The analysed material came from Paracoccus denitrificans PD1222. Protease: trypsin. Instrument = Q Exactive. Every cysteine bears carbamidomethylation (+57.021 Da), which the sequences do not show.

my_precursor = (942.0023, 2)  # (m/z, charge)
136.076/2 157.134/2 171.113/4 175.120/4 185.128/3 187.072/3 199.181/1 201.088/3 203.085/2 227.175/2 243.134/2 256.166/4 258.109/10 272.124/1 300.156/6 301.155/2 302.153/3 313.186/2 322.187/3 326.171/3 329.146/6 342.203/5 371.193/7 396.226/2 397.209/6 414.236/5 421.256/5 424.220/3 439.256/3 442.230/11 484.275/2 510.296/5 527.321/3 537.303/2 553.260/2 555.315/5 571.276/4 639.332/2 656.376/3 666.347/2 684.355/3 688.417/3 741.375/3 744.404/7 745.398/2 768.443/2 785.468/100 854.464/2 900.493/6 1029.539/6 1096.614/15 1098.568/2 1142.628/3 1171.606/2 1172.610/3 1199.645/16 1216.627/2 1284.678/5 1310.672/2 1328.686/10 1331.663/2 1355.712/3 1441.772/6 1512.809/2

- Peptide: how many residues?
  Number of residues: 18.

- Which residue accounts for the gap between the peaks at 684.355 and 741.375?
  The gap amounts to 57.020; the matching residue is glycine (G) at residue mass 57.021.

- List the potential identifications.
  LGEAALEGLEDPPGIVFR
Confidence: confident

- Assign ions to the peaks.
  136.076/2[?] 157.134/2[int AL-CO] 171.113/4[b2] 175.120/4[y1] 185.128/3[int AL] 187.072/3[int GE] 199.181/1[?] 201.088/3[int EA] 203.085/2[?] 227.175/2[?] 243.134/2[int LE] 256.166/4[int AAL] 258.109/10[int GEA] 272.124/1[int EAA] 300.156/6[b3] 301.155/2[?] 302.153/3[?] 313.186/2[?] 322.187/3[y2] 326.171/3[?] 329.146/6[int GEAA] 342.203/5[?] 371.193/7[b4] 396.226/2[?] 397.209/6[?] 414.236/5[a5] 421.256/5[y3] 424.220/3[b5-H2O] 439.256/3[?] 442.230/11[b5] 484.275/2[?] 510.296/5[?] 527.321/3[a6] 537.303/2[b6-H2O] 553.260/2[?] 555.315/5[b6] 571.276/4[?] 639.332/2[?] 656.376/3[?] 666.347/2[b7-H2O] 684.355/3[b7] 688.417/3[y6] 741.375/3[b8] 744.404/7[?] 745.398/2[?] 768.443/2[y7-NH3] 785.468/100[y7] 854.464/2[b9] 900.493/6[y8] 1029.539/6[y9] 1096.614/15[?] 1098.568/2[?] 1142.628/3[y10] 1171.606/2[?] 1172.610/3[?] 1199.645/16[y11] 1216.627/2[?] 1284.678/5[?] 1310.672/2[y12-H2O] 1328.686/10[y12] 1331.663/2[?] 1355.712/3[?] 1441.772/6[y13] 1512.809/2[y14]

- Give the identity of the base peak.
  m/z 785.468: y7, the last 7 residues (PPGIVFR), charge 1+.

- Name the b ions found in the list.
  b2, b3, b4, b5, b6, b7, b8 and b9.

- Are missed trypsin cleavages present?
  Zero missed sites.